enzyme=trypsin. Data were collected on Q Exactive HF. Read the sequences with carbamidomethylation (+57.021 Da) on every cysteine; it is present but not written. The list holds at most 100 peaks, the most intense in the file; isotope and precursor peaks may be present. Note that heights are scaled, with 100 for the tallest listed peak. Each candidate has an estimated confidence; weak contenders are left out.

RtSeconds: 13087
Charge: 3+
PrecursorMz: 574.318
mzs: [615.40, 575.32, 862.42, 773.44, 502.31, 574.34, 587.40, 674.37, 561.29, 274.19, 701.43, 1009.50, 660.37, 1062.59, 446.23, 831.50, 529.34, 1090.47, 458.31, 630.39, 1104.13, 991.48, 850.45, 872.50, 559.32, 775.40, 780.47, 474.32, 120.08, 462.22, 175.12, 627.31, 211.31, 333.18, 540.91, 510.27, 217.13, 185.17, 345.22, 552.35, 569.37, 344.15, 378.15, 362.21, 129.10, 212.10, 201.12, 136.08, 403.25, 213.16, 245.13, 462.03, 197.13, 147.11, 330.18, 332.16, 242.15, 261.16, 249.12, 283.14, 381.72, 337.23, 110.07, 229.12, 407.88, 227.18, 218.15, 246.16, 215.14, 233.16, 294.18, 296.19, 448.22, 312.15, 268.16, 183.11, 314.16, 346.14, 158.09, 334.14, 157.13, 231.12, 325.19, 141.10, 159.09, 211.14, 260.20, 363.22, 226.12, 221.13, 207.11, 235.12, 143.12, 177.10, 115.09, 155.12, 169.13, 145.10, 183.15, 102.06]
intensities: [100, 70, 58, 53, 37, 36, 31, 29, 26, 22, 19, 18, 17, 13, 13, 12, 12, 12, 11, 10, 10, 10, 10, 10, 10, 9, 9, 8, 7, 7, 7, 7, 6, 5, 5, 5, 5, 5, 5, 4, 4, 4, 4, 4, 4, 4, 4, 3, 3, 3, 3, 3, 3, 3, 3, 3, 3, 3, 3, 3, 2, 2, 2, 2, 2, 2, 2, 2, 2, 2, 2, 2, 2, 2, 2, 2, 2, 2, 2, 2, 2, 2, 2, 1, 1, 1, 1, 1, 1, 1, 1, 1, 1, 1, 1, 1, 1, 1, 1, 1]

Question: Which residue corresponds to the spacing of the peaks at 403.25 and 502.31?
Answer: Between the peaks lies a gap of 99.06, matching valine (V), for which the residue mass is 99.07.

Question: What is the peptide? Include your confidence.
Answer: RVFVLPFSDTLGDVR (99%)

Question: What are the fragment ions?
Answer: y1 +R (175.12) | y2 +V (274.19) | y4 +GD (446.23) | y5 +L (559.32) | y6 +T (660.37) | y7 +D (775.40) | y8 +S (862.42) | y9 +F (1009.50) | b3 +RVF (403.25) | b4 +V (502.31) | b5 +L (615.40) | y1-NH3 (158.09) | y9-H2O (991.48) | a4 (474.32) | a5 (587.40) | LP-CO internal (183.15) | VL-CO internal (185.17) | TL-H2O internal (197.13) | LP internal (211.14) | VL internal (213.16) | TL internal (215.14) | PF-CO internal (217.13) | PF internal (245.13) | F immonium (120.08)
Probably mixed in: QLLLTPNAVVIVEDAK, 3+, precursor 575.01. Ions: y1 (147.11) | y2 (218.15) | b2 (242.15) | y3 (333.18) | y4 (462.22) | y5 (561.29) | b5 (569.37) | y6 (674.37) | y7 (773.44)